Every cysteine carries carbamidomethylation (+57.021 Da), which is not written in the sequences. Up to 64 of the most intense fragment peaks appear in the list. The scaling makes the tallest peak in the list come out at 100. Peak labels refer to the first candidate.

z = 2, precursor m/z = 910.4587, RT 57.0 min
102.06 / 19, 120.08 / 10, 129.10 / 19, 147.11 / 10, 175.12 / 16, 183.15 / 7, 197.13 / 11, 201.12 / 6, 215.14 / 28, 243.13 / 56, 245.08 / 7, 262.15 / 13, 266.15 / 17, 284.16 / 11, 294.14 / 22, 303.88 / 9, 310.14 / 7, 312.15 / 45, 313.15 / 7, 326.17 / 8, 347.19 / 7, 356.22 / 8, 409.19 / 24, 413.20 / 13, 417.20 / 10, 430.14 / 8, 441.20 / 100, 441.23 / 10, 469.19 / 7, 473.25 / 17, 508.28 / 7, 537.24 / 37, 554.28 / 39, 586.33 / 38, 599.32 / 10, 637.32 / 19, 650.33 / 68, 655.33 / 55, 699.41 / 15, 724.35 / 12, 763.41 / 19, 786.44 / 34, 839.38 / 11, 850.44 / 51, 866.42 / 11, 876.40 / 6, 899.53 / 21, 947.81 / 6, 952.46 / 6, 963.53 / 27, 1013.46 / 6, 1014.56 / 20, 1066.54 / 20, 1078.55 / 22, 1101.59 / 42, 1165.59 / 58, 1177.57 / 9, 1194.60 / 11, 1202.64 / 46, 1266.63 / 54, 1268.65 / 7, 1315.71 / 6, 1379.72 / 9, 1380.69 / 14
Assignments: {"y1 +R": 175.12, "y2 +S": 262.15, "y3 +M[+15.9949]": 409.19, "y4 +Q": 537.24, "y5 +L": 650.33, "y6 +I": 763.41, "y7 +S": 850.44, "y8 +L": 963.53, "y9 +D": 1078.55, "y10 +S": 1165.59, "y11 +T": 1266.63, "y12 +L": 1379.72, "b3 +[-17.0265]-QSL": 312.15, "b4 +E": 441.20, "b5 +L": 554.28, "b6 +T": 655.33, "y4-CH4SO": 473.25, "y5-CH4SO": 586.33, "y6-CH4SO": 699.41, "y7-CH4SO": 786.44, "y8-CH4SO": 899.53, "y9-CH4SO": 1014.56, "y10-CH4SO": 1101.59, "y11-CH4SO": 1202.64, "b3-H2O": 294.14, "b6-H2O": 637.32, "b7-H2O": 724.35, "b8-H2O": 839.38, "b9-H2O": 952.46, "a3": 284.16, "a4": 413.20, "int. LT-H2O": 197.13, "int. SL": 201.12, "int. LT": 215.14, "int. LE": 243.13, "int. LEL": 356.22, "int. LTSD": 417.20, "imm. E": 102.06}
Assignment: [-17.0265]-QSLELTSDLSILQM[+15.9949]SR (confidence 99%)
PTMs: cyclisation to pyroglutamate on the N-terminus and oxidation on M14
Calculated mass: 1818.9033 Da
Cleavages seen: 13 of 15
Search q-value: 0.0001
Source protein: Sarcolemmal membrane-associated protein (SLMAP, Q14BN4)
Protein's organism: Homo sapiens
Precursor neutral mass: 1818.903 Da
Residues the ladder does not order: Q1-L3

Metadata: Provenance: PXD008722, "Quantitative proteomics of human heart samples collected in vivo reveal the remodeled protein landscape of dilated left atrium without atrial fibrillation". Origin (species): Homo sapiens. Conditions of this sample: material: right atrium biopsy; clinical group: mitral valve regurgitation; fraction: 2. Proteolytic enzyme: trypsin. Fragmentation was carried out by HCD, with Q Exactive as the instrument.